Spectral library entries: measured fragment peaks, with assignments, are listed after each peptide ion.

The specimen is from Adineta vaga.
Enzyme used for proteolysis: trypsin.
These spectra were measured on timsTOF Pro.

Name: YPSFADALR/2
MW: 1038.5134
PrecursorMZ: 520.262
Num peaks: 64
221.102 2
256.149 2
271.129 3
288.162 3
313.156 2
314.147 3
325.156 3
348.156 6 b3
348.207 2
356.125 2
359.245 5 y3
384.179 2
411.248 2
430.731 2
432.228 2
438.734 27 y8^2+
443.725 3
446.216 3
446.763 2
467.230 2
474.270 14 y4
476.273 2
485.271 2
490.195 2
497.319 9
507.749 2
518.228 4 internal PSFAD
545.305 34 y5
547.313 4
575.614 2
586.364 3
589.270 4
590.825 3
598.340 2
658.316 2
661.266 2
670.336 2
687.363 2
692.375 31 y6
697.294 3
697.888 2
701.395 14
704.363 2
714.338 3
714.367 2
715.351 4
724.344 2
739.422 3
761.392 8 y7-H2O
762.370 3
779.405 100 y7
789.368 2
789.389 6
796.465 2
800.510 2
814.381 2
814.483 5
876.453 25 y8
876.484 2
877.423 2
887.417 2
911.496 3
992.479 2
1014.483 2
Confidence: very high, 99%